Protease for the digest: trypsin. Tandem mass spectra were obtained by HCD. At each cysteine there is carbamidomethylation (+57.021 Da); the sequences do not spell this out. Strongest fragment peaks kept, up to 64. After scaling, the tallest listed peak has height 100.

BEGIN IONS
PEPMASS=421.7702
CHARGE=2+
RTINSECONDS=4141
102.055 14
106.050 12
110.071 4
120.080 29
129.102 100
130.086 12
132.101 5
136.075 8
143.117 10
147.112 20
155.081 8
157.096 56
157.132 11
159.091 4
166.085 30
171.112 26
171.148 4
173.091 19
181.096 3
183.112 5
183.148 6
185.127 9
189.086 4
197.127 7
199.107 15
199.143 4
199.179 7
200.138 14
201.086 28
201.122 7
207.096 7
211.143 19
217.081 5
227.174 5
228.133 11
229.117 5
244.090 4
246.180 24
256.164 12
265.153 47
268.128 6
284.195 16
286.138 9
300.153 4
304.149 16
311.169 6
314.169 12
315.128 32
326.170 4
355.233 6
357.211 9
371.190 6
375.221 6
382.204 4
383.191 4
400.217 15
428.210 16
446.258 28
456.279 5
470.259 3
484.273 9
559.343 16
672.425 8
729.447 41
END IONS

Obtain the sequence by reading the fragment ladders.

In neutral form, the 2+ precursor at m/z 421.7702 has a mass of 841.526 Da.

The y ladder begins at 19.018 (water plus a proton) and is read from the C-terminus:
y1 147.112: +128.094 = K
y2 246.180: +99.068 = V
y3 375.221: +129.041 = E
y4 446.258: +71.037 = A
y5 559.343: +113.085 = L/I
y6 672.425: +113.082 = L/I
y7 729.447: +57.022 = G
Final y -> MH+: 113.09 = L/I

b series, N-terminal residue first, counted from a proton (1.007):
b2 171.112: +170.105 = maybe A + V, or G + L/I; order not shown
b3 284.195: +113.083 = L/I

With a calculated mass of 841.527 Da, IGLIAEVK is the matched peptide. The steps do not tell L from I, so the letters chosen there are not shown by the ladders.

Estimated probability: 99%
Fragment assignments: 102.06 (immonium E) | 129.10 (y1-H2O) | 130.09 (y1-NH3) | 143.12 (a2) | 147.11 (y1) | 171.11 (b2) | 246.18 (y2) | 284.20 (b3) | 300.15 (AEV internal) | 314.17 (IAE internal) | 355.23 (GLIA internal) | 357.21 (y3-H2O) | 375.22 (y3) | 446.26 (y4) | 559.34 (y5) | 672.43 (y6) | 729.45 (y7)